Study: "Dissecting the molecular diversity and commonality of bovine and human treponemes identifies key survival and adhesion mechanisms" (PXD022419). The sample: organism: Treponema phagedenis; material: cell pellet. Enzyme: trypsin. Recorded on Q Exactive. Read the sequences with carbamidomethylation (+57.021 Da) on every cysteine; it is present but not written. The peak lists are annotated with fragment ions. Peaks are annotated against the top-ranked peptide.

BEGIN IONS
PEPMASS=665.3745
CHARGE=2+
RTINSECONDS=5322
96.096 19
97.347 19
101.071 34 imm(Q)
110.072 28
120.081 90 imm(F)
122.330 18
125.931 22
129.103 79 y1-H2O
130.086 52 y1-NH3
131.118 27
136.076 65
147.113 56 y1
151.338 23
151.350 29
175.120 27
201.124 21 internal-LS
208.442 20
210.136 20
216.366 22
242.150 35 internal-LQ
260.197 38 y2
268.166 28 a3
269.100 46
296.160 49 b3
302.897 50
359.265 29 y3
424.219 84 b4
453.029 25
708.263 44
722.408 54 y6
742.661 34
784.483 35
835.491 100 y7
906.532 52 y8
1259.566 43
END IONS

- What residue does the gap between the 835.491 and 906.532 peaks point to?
  The peaks are 71.041 apart, matching alanine (A) with residue mass 71.037.

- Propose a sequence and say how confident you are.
  (-17.03)-QALQALSEFVLK [0.99]